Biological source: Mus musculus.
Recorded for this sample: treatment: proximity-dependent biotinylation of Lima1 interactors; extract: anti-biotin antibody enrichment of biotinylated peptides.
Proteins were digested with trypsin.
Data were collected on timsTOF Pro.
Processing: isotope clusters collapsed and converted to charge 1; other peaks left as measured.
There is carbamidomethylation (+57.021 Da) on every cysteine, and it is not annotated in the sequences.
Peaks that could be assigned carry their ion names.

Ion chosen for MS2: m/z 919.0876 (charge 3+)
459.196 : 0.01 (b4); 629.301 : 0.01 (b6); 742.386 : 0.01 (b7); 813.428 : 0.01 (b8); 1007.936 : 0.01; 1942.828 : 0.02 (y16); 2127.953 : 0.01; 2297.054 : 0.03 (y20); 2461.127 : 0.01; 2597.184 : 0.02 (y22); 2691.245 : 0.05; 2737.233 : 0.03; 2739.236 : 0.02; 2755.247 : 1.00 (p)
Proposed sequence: GTHYGLLANSSSIYSEM(ox)WHTQSNR
Match probability: 60%
Runners-up: none in contention